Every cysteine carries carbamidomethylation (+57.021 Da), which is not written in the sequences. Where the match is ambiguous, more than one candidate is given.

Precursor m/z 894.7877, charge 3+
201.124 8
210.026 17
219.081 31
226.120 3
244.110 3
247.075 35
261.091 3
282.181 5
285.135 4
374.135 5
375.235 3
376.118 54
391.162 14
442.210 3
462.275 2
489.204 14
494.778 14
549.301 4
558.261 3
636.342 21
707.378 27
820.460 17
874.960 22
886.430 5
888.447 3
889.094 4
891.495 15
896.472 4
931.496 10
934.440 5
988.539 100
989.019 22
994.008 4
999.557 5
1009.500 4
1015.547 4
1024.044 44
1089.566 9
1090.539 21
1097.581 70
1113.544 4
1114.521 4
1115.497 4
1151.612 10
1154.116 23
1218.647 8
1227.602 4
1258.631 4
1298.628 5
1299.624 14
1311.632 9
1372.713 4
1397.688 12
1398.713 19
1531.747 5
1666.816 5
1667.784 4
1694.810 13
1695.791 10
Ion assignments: 375.235 [y3], 462.275 [y4], 549.301 [y5], 636.342 [y6], 707.378 [y7], 820.460 [y8], 891.495 [y9], 988.539 [y10], 494.778 [y10(2+)], 1151.612 [y11], 1311.632 [y12], 874.960 [y16(2+)], 931.496 [y17(2+)], 1024.044 [y19(2+)], 1097.581 [y20(2+)], 1154.116 [y21(2+)], 1218.647 [y22(2+)], 247.075 [b2], 376.118 [b3], 489.204 [b4], 934.440 [b8], 1090.539 [b9], 1258.631 [b11], 1531.747 [b13], 1694.810 [b14], 219.081 [a2], 1666.816 [a14], 201.124 [int(SL)], 261.091 [int(ME)], 282.181 [int(PAI)]
Candidate peptides:
1) DMELFANLRPAICYPALASSSSLR, secure
Modifications: only the fixed ones | Chemical formula: C117H188N32O36S2 | Monoisotopic mass: 2681.3305 Da | Error: +4.0 ppm | Matched intensity: 75% | Backbone bonds with an ion: 18 of 23 | Observed mass: 2681.341 Da | Residues the ladder does not order: D1-M2, A6-N7, P10-A11, S22-R24

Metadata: Enzyme: trypsin. Instrument of acquisition: Q Exactive.